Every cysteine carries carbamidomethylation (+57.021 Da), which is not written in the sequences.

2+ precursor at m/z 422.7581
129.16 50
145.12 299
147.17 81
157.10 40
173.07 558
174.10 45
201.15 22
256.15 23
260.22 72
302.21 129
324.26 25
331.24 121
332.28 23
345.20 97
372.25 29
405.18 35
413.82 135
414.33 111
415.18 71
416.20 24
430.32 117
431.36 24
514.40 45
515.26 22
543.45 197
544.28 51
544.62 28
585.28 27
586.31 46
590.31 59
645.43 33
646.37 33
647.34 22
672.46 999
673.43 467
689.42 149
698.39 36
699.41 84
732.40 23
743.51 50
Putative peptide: TAELVALK (99%)
Elemental formula: C38H69N9O12 | Calculated mass: 843.5066 Da | Precursor mass error: -5.8 ppm | Bond coverage: 7 of 7 | Observed mass: 843.502 Da | Stretches of unproven order: none
Fragment assignments: y1 (147.17) | y2 (260.22) | y3 (331.24) | y4 (430.32) | y5 (543.45) | y6 (672.46) | y7 (743.51) | y7(2+) (372.25) | b2 (173.07) | b3 (302.21) | b5 (514.40) | b6 (585.28) | b7 (698.39) | y1-18 (129.16) | a2 (145.12) | precursor-18(2+) (413.82) | y4 M+1 (431.36) | y5 M+1 (544.28) | y6 M+1 (673.43)

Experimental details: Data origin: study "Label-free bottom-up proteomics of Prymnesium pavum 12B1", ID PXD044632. Derived from Prymnesium parvum. Sample conditions: strain: 12B1; material: lyophilized cell pellet; extract: tryptic peptides (urea/SDS lysate). Protease used: trypsin. How were the spectra acquired? On Orbitrap Fusion, using CID. Low-resolution MS/MS; allow 0.5 m/z on fragment masses.